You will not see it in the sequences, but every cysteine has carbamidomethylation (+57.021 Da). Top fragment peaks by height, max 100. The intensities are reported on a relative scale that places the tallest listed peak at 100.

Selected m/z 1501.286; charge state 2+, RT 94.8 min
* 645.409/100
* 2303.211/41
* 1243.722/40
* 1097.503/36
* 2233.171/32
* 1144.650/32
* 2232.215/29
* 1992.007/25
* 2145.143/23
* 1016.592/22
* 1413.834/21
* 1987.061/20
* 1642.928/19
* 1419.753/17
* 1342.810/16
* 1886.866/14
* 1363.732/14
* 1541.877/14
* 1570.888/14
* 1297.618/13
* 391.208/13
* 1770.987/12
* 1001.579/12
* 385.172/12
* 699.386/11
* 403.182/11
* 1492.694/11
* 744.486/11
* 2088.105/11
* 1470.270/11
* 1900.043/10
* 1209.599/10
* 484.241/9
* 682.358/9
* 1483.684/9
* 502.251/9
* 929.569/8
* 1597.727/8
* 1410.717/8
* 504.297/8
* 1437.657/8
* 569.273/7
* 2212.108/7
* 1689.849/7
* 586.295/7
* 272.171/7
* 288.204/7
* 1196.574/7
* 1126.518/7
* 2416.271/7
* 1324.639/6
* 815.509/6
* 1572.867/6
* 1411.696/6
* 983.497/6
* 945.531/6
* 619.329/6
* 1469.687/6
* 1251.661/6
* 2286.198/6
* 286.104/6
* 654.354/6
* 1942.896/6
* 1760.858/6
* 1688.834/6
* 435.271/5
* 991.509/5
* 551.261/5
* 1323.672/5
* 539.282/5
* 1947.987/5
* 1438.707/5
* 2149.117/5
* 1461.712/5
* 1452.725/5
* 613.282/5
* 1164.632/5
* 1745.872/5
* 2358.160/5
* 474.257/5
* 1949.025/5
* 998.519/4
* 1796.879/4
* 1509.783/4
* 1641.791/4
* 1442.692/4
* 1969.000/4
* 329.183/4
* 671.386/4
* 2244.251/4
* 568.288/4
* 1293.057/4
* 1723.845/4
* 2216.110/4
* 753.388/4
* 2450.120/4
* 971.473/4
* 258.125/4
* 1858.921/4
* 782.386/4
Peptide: WALTNIASGTSEQTQAVVQSNAVPLFLR (0.99)
Theoretical neutral mass: 3000.5669 Da | Source protein: Importin subunit alpha-3 (KPNA4, O00629) | Position in protein: 137-164 | Taxon: Homo sapiens | Residues whose order the peaks leave open: W1-A2, L3-N5, A7-S8, P24-L25, L27-R28
Ions assigned: {"y5": 645.409, "y22": 2303.211, "y11": 1243.722, "y10": 1144.650, "y20": 2145.143, "y9": 1016.592, "y13": 1413.834, "y18": 1987.061, "y15": 1642.928, "y12": 1342.810, "y26-H2O++": 1363.732, "y14": 1541.877, "y16": 1770.987, "b6": 699.386, "y6": 744.486, "y19": 2088.105, "y17": 1900.043, "b6-NH3": 682.358, "y8": 929.569, "b5-NH3": 569.273, "b5": 586.295, "y2": 288.204, "y23": 2416.271, "y7": 815.509, "y22-NH3": 2286.198, "y3": 435.271, "b16-H2O": 1641.791, "b14-H2O": 1442.692, "b19-NH3": 1969.000, "internal LTN": 329.183, "a6": 671.386, "b5-H2O": 568.288, "b7-NH3": 753.388, "b2": 258.125}

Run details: The sample was taken from Homo sapiens. Cleavage enzyme: trypsin. Spectra were recorded on Q Exactive HF using HCD fragmentation.